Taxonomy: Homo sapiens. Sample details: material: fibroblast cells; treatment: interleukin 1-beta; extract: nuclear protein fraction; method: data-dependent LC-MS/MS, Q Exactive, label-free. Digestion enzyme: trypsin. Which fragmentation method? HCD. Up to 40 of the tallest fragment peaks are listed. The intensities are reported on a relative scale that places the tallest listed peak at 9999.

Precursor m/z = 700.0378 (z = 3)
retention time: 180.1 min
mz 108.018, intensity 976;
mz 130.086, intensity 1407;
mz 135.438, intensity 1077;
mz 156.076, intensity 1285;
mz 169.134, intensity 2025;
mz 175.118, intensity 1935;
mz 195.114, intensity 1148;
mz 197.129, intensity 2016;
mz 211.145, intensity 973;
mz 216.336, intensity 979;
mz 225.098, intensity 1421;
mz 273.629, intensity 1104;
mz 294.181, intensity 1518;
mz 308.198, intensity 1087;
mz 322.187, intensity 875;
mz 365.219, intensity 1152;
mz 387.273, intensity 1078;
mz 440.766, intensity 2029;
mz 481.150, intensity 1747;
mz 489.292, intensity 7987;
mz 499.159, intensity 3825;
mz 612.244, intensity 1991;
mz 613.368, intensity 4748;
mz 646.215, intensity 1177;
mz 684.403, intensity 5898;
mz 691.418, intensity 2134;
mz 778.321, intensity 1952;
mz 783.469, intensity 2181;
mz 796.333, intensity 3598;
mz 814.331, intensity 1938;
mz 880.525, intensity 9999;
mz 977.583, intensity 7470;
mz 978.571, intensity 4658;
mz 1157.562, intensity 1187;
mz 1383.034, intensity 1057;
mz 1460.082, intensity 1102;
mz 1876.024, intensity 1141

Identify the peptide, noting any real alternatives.
N(deam)HMDITTPPLPPVAPEVLR (0.99)

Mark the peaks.
PV-CO internal 169.134, y1 175.118, PP internal 195.114, PV internal 197.129, PL internal 211.145, a2 225.098, PPV internal 294.181, PPL internal 308.198, PPVA internal 365.219, y3 387.273, y8 2+ 440.766, b4-H2O 481.150, y9 2+ 489.292, b4 499.159, b5 612.244, y5 613.368, y6 684.403, y7 783.469, b7-H2O 796.333, b7 814.331, y8 880.525, y9 977.583

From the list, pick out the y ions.
y1, y3, y5, y6, y7, y8 and y9.

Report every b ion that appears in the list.
b4, b5 and b7.

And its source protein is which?
Constitutive coactivator of PPAR-gamma-like protein 1 (FAM120A, Q9NZB2), residues 539 to 557.